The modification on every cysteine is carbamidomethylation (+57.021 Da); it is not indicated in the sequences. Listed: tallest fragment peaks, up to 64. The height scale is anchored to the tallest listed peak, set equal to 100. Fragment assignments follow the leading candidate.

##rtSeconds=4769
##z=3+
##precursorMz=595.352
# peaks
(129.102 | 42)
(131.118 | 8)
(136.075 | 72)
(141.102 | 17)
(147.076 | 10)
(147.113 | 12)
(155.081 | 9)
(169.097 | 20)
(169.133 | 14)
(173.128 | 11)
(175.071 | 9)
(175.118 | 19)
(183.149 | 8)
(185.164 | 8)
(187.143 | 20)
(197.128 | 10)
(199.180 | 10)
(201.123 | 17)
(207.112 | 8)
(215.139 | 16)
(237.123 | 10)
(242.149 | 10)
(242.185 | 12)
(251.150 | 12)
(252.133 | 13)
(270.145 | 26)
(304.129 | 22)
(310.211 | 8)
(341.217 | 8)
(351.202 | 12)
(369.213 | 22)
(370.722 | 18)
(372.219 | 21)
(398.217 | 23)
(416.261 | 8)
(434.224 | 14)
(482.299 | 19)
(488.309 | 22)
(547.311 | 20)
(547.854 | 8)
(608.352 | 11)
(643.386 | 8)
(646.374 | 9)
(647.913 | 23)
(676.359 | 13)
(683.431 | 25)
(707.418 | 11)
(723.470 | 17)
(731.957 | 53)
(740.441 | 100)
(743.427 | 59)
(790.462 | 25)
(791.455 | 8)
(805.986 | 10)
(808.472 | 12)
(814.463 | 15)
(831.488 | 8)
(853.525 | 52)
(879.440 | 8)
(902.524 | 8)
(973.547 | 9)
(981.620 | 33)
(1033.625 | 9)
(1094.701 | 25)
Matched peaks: 175.118 is y1 +R; 416.261 is y3 +IQ; 643.386 is y5 +NL; 740.441 is y6 +P; 370.722 is y6 2+; 853.525 is y7 +L; 981.620 is y8 +K; 1094.701 is y9 +L; 547.854 is y9 2+; 647.913 is y11 2+ +TV; 683.431 is y12 2+ +A; 731.957 is y13 2+ +P; 488.309 is y13 3+; 175.071 is b2 +SS; 304.129 is b3-H2O; 147.076 is a2; 252.133 is internal PAT-H2O; 270.145 is internal PAT; 341.217 is internal NLI; 369.213 is internal PATV; 482.299 is internal PATVL
What it could be:
  SSFPATVLKLPNLIQR [0.99]
Formula: C82H138N22O22 | Theoretical neutral mass: 1783.0356 Da | Share of listed intensity explained: 44% | Bond coverage: 11 of 15 | Protein match: Coatomer subunit alpha (A0A7M7H8T3) | Organism: Nasonia vitripennis
Probable second peptide in the scan: IHFPLVTYAPVISAEK (3+, m/z 595.67): 147.113 is y1; 251.150 is b2; 398.217 is b3; 434.224 is y4; 547.311 is y5; 608.352 is b5; 646.374 is y6; 707.418 is b6; 743.427 is y7; 808.472 is b7; 814.463 is y8

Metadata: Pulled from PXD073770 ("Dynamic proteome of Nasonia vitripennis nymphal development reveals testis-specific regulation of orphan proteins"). This sample is of Nasonia vitripennis origin. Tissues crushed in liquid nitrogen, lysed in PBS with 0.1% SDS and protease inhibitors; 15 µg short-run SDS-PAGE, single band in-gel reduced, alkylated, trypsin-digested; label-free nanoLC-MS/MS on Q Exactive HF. Peptides were produced with trypsin as the protease. Data were collected on Q Exactive HF.